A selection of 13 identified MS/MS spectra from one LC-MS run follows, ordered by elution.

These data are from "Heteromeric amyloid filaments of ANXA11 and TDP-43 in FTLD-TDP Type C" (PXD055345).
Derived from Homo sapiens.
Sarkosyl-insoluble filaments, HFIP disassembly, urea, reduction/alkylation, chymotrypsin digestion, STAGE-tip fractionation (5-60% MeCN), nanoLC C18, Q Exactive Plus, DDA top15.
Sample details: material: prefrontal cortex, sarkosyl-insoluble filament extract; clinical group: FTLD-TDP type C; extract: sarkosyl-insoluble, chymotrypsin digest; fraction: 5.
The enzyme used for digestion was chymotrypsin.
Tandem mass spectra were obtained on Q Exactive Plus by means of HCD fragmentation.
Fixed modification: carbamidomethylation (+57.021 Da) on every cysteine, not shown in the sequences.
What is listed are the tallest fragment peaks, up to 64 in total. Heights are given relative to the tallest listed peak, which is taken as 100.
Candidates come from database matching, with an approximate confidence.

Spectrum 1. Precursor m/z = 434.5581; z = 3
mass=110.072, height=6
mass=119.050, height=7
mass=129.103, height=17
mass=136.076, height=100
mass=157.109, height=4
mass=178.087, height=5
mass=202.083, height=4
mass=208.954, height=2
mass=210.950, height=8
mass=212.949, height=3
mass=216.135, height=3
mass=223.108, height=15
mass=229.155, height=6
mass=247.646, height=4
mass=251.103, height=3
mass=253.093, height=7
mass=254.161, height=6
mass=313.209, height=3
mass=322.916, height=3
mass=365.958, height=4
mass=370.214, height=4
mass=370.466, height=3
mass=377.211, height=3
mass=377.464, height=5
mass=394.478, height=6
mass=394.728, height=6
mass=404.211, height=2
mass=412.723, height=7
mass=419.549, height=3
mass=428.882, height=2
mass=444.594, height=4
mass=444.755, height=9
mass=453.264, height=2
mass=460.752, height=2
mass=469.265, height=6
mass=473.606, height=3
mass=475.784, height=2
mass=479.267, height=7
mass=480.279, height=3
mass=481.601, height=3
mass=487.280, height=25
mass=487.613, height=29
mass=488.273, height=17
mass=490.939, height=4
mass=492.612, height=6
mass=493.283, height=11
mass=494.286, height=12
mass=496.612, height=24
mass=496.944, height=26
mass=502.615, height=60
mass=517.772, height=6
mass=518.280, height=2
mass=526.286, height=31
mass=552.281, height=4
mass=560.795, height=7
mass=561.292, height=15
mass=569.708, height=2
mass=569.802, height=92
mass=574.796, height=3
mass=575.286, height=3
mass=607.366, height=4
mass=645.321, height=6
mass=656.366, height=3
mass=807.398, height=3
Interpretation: YSNISKDRRY (near certain)
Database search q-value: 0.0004
Neutral mass: 1300.652 Da
Peak annotations:
imm Y	136.076
y9^2	569.802
y8^2	526.286
a2	223.108
y9-NH3^2	561.292
y3	494.286
y6^2	412.723
b9^2	560.795
y8-NH3^2	517.772
y7^2	469.265
y3^2	247.646
b9-NH3^2	552.281
int. SN	202.083
int. RR	313.209
int. SK	216.135
b2	251.103
y6-NH3^2	404.211
p-NH3^3	428.882
y7-NH3^2	460.752

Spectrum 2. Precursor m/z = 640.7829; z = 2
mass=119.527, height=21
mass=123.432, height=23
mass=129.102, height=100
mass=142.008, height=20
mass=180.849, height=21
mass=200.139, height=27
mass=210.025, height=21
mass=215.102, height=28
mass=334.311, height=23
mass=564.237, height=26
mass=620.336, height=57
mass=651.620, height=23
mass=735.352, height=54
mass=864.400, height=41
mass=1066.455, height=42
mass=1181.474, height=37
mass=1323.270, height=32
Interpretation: VDSDEDGSTSRL (very likely)
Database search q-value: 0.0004
Protein: Segment polarity protein dishevelled homolog DVL-1 (DVL1, O14640)
Taxon: Homo sapiens
Neutral mass: 1279.551 Da
Peak annotations:
y6	620.336
y7	735.352
y10	1066.455
y8	864.400
y11	1181.474
b2	215.102

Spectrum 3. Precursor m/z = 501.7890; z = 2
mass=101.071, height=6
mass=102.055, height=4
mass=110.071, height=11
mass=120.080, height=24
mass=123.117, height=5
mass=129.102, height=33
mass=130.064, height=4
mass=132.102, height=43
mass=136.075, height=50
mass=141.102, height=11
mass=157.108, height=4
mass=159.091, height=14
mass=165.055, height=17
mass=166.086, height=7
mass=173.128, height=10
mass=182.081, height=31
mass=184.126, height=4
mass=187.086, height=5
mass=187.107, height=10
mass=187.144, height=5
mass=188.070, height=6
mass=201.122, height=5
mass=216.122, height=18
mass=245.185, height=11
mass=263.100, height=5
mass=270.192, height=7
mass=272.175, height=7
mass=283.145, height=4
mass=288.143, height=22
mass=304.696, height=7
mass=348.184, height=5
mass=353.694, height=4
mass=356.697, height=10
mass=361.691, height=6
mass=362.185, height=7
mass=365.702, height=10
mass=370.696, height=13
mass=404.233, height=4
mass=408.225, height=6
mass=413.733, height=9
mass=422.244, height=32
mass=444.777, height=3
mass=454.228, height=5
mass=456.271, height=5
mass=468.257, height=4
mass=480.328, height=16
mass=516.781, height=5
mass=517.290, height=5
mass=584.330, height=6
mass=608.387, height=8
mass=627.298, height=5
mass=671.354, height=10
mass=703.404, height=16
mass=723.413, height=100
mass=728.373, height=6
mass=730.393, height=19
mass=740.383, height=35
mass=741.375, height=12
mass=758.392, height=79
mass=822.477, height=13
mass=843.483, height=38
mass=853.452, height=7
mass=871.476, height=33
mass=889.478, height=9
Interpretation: LWRQSSIL (near certain)
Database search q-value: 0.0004
Protein: Pleckstrin homology domain-containing family B member 1 (PLEKHB1, Q9UF11)
Taxon: Homo sapiens
Neutral mass: 1001.563 Da
Peak annotations:
b6	758.392
y1	132.102
a7	843.483
b6-H2O	740.383
b7	871.476
a6	730.393
y6	703.404
imm W	159.091
b6-H2O^2	370.696
y2	245.185
b5	671.354
y7	889.478
a2	272.175
imm Q	101.071
b4	584.330
b3	456.271

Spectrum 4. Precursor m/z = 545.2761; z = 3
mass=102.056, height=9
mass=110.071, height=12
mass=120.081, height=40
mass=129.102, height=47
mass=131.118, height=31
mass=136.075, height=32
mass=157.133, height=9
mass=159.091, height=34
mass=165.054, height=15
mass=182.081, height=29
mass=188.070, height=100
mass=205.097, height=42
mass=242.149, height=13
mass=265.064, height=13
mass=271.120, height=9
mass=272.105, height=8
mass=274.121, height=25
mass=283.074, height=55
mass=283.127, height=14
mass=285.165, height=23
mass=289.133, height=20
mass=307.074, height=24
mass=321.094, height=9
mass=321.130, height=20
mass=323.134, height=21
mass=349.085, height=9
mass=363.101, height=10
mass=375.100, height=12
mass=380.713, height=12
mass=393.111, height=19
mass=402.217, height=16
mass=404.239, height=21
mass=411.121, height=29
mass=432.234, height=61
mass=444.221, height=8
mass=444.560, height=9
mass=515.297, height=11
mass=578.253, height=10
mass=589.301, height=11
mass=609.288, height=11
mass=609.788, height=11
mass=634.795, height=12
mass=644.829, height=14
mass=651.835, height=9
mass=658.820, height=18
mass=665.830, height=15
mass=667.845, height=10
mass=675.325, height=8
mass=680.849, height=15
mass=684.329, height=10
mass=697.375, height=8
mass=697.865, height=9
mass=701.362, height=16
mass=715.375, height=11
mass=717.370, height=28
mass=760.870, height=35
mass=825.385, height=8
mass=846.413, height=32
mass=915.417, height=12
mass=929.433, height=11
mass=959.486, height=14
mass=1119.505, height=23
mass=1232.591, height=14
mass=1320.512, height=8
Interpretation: LCKICIEQREVW (near certain)
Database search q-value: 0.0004
Protein: Rabphilin-3A (RPH3A, Q9Y2J0)
Taxon: Homo sapiens
Neutral mass: 1632.806 Da
Peak annotations:
y1	205.097
y11^2	760.870
imm W	159.091
y6	846.413
y5	717.370
b2	274.121
y8	1119.505
b3	402.217
b10^2	665.830
y10^2	680.849
y7	959.486
y9	1232.591
b4	515.297
b11^2	715.375
y4	589.301
imm E	102.056
b5	675.325

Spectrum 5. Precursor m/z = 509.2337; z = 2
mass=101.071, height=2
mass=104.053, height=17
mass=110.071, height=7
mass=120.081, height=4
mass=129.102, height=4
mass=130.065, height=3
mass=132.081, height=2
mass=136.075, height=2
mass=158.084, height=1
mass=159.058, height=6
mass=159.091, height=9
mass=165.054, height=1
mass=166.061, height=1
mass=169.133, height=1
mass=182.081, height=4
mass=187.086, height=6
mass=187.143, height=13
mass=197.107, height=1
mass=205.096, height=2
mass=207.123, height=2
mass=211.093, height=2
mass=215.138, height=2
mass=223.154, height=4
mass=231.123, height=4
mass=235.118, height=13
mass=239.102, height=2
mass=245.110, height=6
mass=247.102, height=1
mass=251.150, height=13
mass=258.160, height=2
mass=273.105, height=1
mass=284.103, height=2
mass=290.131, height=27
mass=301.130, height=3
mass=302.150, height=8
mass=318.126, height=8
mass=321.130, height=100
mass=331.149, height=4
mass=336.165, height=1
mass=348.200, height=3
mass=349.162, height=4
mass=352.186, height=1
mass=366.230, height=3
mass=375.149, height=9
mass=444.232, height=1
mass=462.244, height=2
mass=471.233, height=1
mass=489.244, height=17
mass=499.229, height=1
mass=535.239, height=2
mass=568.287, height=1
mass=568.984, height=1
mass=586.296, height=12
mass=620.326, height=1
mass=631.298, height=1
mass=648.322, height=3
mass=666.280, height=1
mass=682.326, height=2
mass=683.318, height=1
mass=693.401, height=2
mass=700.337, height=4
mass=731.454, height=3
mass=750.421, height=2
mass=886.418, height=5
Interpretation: MWNPHLGY (near certain)
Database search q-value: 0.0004
Protein: Creatine kinase B-type (CKB, P12277)
Taxon: Homo sapiens
Neutral mass: 1016.453 Da
Peak annotations:
a2	290.131
y4	489.244
imm M	104.053
y5	586.296
imm W	159.091
b2	318.126
imm H	110.071
y7	886.418
y1	182.081
y6	700.337
int. NPH	349.162
int. PHL	348.200
int. NPHL	462.244
y2	239.102
imm Y	136.075
int. WNPH	535.239
y3	352.186
y4-H2O	471.233
y6-NH3	683.318
b5	666.280

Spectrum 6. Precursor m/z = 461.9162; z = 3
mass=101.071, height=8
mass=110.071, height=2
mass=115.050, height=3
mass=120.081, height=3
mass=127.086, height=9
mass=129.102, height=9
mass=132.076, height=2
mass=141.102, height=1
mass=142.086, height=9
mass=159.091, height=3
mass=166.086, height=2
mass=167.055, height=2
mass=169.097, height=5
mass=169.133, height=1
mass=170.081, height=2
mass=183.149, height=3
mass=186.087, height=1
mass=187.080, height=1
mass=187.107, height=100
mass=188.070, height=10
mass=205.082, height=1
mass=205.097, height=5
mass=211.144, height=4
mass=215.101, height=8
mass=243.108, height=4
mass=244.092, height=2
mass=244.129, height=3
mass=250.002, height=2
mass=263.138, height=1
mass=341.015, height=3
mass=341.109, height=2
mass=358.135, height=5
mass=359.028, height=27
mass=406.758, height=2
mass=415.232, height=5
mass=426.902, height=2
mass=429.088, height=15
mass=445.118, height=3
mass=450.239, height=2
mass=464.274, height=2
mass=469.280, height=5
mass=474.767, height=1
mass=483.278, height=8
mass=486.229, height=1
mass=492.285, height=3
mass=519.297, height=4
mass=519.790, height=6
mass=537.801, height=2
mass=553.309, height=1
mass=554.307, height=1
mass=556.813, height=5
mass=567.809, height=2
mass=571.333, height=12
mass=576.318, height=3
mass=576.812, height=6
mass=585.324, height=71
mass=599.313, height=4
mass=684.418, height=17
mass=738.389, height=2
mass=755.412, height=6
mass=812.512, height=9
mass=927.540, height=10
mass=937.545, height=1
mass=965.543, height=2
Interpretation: DVGGQDKIRPLW (near certain)
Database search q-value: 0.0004
Neutral mass: 1382.727 Da
Peak annotations:
a2	187.107
y10^2	585.324
y5	684.418
y4	571.333
y7	927.540
y6	812.512
imm Q	101.071
b2	215.101
y8-NH3^2	519.790
y10-NH3^2	576.812
y3	415.232
y9^2	556.813
int. GGQD	358.135
y1	205.097
y8-H2O^2	519.297
int. PL	211.144
int. GGQ	243.108
imm W	159.091
int. PL-CO	183.149
int. GG	115.050
a3	244.129
y10-H2O^2	576.318
y6^2	406.758
int. QD	244.092
y7^2	464.274
y4-NH3	554.307
int. GQ	186.087

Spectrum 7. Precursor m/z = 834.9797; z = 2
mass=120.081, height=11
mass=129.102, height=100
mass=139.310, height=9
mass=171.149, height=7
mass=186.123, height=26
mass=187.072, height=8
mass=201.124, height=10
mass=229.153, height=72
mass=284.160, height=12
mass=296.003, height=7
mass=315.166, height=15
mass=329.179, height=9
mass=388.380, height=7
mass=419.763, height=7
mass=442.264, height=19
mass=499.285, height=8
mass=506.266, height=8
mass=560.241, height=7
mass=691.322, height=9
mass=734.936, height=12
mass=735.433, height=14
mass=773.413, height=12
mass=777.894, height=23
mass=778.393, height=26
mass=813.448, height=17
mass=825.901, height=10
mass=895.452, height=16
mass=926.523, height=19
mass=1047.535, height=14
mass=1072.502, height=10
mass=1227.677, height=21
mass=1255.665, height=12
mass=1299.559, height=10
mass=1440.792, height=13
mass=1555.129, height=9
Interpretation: AEKLGGSAVISLEGKPL (near certain)
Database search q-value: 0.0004
Protein: Cofilin-1 (CFL1, P23528)
Taxon: Homo sapiens
Neutral mass: 1667.945 Da
Peak annotations:
y2	229.153
y13	1227.677
b10	926.523
b4	442.264
b9	813.448
int. EGK	315.166
y15^2 iso1	735.433
b15	1440.792
b13	1255.665
y15^2	734.936
b3	329.179
b5	499.285

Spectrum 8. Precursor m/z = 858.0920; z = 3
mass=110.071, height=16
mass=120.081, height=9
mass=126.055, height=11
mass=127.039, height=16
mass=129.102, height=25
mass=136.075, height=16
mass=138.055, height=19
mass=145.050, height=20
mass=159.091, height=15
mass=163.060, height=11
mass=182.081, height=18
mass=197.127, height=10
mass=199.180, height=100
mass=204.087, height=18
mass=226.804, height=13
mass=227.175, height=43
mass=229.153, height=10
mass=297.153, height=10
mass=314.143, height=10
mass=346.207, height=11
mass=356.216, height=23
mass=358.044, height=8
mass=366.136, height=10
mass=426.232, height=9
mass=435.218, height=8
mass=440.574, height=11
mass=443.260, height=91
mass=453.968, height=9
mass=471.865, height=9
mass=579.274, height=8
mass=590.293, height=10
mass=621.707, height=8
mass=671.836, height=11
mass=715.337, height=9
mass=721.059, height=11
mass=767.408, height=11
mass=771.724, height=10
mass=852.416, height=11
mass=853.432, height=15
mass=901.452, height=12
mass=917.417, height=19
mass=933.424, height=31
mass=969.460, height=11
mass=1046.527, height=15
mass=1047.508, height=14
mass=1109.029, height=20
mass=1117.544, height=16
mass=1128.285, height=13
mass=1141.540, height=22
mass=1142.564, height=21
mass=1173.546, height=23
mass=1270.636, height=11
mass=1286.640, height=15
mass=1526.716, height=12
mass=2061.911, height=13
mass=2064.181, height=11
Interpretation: LIEMEQRLEQGQAIDDLM[Oxidation]PAQK (very likely)
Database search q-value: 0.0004
Protein: Creatine kinase B-type (CKB, P12277)
Taxon: Homo sapiens
Neutral mass: 2571.254 Da
Peak annotations:
a2	199.180
y4	443.260
b2	227.175
y8	933.424
y1-H2O	129.102
y20^2	1173.546
b3	356.216
b9	1142.564
y19^2	1109.029
y10	1117.544
p^2	1286.640
y9	1046.527
b10	1270.636
p-NH3^3	852.416
y3	346.207
int. PAQ	297.153
int. QGQ	314.143
y5	590.293
y4-NH3	426.232

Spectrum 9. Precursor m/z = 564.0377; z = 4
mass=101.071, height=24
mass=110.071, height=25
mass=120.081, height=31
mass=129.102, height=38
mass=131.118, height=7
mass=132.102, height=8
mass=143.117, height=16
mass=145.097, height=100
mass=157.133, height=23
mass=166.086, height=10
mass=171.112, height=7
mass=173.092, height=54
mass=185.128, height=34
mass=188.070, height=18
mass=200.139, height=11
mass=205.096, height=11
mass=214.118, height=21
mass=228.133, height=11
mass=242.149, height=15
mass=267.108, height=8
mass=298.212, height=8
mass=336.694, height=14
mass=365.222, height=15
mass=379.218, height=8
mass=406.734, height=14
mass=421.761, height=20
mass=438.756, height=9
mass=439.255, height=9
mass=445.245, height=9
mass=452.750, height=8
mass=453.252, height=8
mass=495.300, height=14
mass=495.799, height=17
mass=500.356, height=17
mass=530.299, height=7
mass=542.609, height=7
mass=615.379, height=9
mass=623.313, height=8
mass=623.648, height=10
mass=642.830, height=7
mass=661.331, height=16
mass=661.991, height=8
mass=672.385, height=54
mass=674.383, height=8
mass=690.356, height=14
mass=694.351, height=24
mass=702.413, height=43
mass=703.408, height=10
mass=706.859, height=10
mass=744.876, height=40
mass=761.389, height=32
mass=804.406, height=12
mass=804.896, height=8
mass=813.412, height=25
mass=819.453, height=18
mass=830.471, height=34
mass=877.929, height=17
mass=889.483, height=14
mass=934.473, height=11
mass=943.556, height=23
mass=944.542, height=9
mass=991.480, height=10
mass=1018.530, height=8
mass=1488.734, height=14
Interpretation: TAVNLEHPEMLEKASRELW (near certain)
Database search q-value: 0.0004
Protein: Glutathione S-transferase kappa 1 (GSTK1, Q9Y2Q3)
Taxon: Homo sapiens
Neutral mass: 2252.122 Da
Peak annotations:
a2	145.097
b2	173.092
y12^2	744.876
y6	761.389
y13^2	813.412
imm H	110.071
y17^3	694.351
y14^2	877.929
y16^3	661.331
y5	690.356
y7	889.483
y12	1488.734
y13-H2O^2	804.406
y15^2	934.473
y1	205.096
b9	991.480
y15^3 iso1	623.648
y7^2	445.245
y8	1018.530
y13-NH3^2	804.896
y15^3	623.313
y13^3	542.609

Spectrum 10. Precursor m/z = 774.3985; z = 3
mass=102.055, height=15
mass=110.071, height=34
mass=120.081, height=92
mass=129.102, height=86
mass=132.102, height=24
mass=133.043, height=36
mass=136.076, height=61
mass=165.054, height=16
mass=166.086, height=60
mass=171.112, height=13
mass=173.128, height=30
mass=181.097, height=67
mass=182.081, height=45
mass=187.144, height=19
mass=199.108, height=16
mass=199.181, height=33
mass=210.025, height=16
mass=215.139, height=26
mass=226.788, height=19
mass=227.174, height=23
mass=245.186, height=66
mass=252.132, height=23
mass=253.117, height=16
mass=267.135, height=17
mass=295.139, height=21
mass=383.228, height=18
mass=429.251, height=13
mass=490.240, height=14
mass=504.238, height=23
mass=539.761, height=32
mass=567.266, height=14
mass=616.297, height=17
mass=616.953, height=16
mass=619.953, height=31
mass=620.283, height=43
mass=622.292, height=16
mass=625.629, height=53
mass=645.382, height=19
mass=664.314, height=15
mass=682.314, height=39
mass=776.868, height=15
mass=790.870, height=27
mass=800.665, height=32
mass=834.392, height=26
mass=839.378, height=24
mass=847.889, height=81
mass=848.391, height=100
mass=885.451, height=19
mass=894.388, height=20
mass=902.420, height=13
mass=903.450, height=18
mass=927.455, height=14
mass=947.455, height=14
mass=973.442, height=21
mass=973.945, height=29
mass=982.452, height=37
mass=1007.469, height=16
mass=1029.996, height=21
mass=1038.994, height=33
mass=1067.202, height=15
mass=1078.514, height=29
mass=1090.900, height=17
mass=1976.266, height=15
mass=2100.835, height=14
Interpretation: ESVHGTAPDIAGKDMANPTALLL (very likely)
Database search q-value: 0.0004
Protein: Isocitrate dehydrogenase [NAD] subunit alpha, mitochondrial (IDH3A, P50213)
Taxon: Homo sapiens
Neutral mass: 2320.174 Da
Peak annotations:
b17^2 iso1	848.391
b17^2	847.889
y2	245.186
b7	682.314
b20^2	982.452
imm H	110.071
b21^2	1038.994
b11^2	539.761
b11	1078.514
b20-NH3^2	973.945
b16^2	790.870
y1	132.102
b17-NH3^2	839.378
b10^2	504.238
y2-H2O	227.174
b21-H2O^2	1029.996
b20-H2O^2	973.442
b9	894.388
int. PTAL	383.228
b10	1007.469
b7-H2O	664.314
a1	102.055

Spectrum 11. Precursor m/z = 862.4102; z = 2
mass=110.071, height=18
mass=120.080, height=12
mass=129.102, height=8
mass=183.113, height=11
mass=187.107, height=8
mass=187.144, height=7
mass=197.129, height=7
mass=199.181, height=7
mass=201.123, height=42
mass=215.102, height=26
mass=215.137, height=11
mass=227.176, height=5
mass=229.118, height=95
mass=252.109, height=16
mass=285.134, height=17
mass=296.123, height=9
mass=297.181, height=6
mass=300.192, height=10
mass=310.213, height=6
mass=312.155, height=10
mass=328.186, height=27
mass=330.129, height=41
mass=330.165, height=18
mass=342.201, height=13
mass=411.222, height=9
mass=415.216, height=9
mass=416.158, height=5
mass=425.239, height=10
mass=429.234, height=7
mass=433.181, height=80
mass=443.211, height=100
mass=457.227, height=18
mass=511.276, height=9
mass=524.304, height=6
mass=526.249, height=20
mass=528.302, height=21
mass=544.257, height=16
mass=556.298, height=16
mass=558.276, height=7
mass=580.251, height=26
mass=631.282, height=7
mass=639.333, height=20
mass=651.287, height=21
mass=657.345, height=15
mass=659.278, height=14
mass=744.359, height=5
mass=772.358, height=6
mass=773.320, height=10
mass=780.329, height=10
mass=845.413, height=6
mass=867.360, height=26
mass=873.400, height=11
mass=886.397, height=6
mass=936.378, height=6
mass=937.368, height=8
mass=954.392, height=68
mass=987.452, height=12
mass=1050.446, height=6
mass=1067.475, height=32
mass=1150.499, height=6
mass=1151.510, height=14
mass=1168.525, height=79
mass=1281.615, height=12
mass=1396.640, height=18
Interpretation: LDVDITLSSEAFHNY (near certain)
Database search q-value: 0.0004
Protein: Reticulon-3 (RTN3, O95197)
Taxon: Homo sapiens
Neutral mass: 1722.806 Da
Peak annotations:
b4	443.211
b2	229.118
y3	433.181
y10	1168.525
y8	954.392
a2	201.123
int. DVD	330.129
y9	1067.475
b3	328.186
y7	867.360
y4	580.251
int. DV	215.102
y5	651.287
a5	528.302
b6-H2O	639.333
y12	1396.640
imm H	110.071
int. DIT	330.165
int. FH	285.134
int. HN	252.109
b5	556.298
b6	657.345
y11	1281.615
imm F	120.080
int. IT	215.137
int. DIT-H2O	312.155
y6	780.329
a3	300.192
y2	296.123
a4	415.216
int. DV-CO	187.107
y8-NH3	937.368
int. IT-H2O	197.129
int. VDIT	429.234
int. IT-CO	187.144
y9-NH3	1050.446
y8-H2O	936.378
y3-NH3	416.158

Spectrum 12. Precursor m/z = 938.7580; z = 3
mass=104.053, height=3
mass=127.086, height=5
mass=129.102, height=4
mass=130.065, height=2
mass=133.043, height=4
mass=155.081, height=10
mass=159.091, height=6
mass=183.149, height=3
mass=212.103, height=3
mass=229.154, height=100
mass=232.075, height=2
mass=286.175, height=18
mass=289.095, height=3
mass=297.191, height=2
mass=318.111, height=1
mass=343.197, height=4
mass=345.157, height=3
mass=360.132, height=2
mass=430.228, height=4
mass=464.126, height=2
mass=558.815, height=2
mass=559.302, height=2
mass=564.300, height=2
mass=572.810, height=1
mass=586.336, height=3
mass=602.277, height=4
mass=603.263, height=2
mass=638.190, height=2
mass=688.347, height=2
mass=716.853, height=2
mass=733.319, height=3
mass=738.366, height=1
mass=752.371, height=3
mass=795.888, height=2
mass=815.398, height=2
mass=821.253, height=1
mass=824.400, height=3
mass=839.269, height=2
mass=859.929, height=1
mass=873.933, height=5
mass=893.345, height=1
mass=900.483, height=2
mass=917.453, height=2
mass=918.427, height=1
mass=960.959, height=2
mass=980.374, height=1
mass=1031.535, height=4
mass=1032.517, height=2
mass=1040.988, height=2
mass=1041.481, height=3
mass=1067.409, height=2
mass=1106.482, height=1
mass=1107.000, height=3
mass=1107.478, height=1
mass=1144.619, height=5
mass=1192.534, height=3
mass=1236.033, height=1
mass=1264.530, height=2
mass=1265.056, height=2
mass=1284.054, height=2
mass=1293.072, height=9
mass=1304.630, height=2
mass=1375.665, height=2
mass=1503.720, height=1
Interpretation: WGSRVTDVMICAGASGVSSCMGDSGGPL (very likely)
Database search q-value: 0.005
Protein: Chymotrypsinogen B (P00767)
Taxon: Bos taurus
Neutral mass: 2813.252 Da
Peak annotations:
y2	229.154
y3	286.175
int. GP	155.081
imm W	159.091
int. GP-CO	127.086
y4	343.197
y5	430.228
imm C(cam)	133.043
y7	602.277
int. GGP	212.103
int. CAG	289.095
int. ICA	345.157
y8	733.319
imm M	104.053
int. CAGA	360.132
y11	1067.409
int. CA	232.075
int. CMGD	464.126
y9	893.345
y10	980.374

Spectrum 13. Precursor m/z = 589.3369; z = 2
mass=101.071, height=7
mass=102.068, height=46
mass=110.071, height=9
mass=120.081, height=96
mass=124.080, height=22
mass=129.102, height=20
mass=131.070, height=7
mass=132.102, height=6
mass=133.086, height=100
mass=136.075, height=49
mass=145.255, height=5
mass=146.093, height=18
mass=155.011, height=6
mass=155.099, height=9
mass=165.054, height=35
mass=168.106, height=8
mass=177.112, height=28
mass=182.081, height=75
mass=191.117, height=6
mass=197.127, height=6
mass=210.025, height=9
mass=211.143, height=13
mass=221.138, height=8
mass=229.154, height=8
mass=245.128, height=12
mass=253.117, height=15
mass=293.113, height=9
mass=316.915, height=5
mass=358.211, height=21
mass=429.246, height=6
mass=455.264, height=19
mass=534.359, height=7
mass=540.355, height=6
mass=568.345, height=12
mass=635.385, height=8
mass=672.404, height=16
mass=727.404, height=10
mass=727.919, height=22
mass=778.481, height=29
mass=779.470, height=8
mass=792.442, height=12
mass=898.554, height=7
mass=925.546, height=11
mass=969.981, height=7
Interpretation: LPFPLPLFAY (near certain)
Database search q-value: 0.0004
Protein: NADH dehydrogenase [ubiquinone] 1 alpha subcomplex subunit 9, mitochondrial (NDUFA9, Q16795)
Taxon: Homo sapiens
Neutral mass: 1176.659 Da
Peak annotations:
imm F	120.081
y1	182.081
imm Y	136.075
b7	778.481
b3	358.211
b4	455.264
y2	253.117
b2	211.143
b5	568.345
int. PF	245.128
b8	925.546
a5	540.355
int. PLFA	429.246